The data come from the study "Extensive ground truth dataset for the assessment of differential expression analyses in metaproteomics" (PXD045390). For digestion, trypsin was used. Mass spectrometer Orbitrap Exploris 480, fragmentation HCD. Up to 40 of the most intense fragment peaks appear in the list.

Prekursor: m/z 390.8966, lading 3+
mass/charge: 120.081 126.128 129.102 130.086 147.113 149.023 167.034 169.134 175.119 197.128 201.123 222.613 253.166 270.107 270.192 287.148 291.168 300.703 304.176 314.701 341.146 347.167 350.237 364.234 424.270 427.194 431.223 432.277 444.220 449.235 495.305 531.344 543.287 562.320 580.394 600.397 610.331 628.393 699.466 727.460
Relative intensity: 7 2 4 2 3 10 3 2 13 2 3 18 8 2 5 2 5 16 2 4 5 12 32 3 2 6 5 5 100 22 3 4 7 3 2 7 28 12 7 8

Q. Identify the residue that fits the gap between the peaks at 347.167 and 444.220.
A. The spacing comes out at 97.053. That corresponds to proline (P), residue mass 97.053.

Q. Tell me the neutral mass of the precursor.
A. (m/z − 1.00728) × 3 = 1169.668 Da.

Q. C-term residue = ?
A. R (arginine).

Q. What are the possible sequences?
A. FRKPVVPGDR (99%)

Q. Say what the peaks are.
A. 175.119 = y(1), 347.167 = y(3), 444.220 = y(4), 222.613 = y(4) 2+, 543.287 = y(5), 304.176 = b(2), 628.393 = b(5), 314.701 = b(5) 2+, 727.460 = b(6), 364.234 = b(6) 2+, 427.194 = y(4)-NH3, 287.148 = b(2)-NH3, 600.397 = a(5), 699.466 = a(6), 169.134 = int. PV-CO, 197.128 = int. PV, 270.107 = int. PGD, 120.081 = F immonium

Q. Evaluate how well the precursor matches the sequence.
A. The calculated m/z is 390.8963, so the error is +0.9 ppm.

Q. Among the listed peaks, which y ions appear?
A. y1, y3, y4 and y5.